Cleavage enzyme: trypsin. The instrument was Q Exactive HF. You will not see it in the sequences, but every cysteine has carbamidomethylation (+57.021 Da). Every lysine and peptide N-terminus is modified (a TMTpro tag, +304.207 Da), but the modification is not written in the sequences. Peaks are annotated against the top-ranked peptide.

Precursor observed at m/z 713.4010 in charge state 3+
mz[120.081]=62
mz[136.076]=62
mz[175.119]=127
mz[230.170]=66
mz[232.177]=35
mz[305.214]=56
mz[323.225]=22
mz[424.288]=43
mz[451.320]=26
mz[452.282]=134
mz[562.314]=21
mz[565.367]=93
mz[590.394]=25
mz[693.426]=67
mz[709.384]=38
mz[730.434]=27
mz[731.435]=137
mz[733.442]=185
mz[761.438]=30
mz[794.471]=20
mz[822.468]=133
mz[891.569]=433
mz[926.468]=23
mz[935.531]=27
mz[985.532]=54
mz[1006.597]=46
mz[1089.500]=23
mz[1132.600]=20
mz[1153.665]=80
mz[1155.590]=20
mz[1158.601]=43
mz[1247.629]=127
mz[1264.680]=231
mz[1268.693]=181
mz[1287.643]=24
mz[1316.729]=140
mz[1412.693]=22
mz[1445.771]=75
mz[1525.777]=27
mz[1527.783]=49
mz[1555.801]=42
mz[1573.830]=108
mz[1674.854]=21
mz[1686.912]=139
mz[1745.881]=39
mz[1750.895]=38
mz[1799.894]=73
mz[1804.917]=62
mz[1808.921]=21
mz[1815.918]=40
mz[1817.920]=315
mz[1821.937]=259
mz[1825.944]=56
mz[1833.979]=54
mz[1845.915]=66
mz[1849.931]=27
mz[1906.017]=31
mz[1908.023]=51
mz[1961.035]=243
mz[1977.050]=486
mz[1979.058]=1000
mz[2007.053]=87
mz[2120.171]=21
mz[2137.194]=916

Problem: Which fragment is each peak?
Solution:
- 120.081: Imm-F
- 136.076: Imm-Y
- 175.119: y1
- 305.214: tag ion
- 424.288: a1
- 452.282: b1
- 565.367: b2
- 590.394: y2-NH3
- 693.426: b3
- 794.471: a4
- 822.468: b4
- 891.569: y5
- 985.532: b5
- 1006.597: y6
- 1132.600: b6
- 1153.665: y7
- 1247.629: b7
- 1316.729: y8
- 1445.771: y9
- 1573.830: y10
- 1686.912: y11

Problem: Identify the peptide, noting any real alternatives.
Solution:
* FLQEYFDGNLKR, probability 0.99

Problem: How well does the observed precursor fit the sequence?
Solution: The calculated m/z equals 713.4012; accordingly, the error equals -0.3 ppm.

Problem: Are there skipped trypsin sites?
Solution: Yes, 1; the enzyme did not cut after K11.

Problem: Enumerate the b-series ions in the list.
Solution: b1, b2, b3, b4, b5, b6 and b7.

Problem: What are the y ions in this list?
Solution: y1, y5, y6, y7, y8, y9, y10 and y11.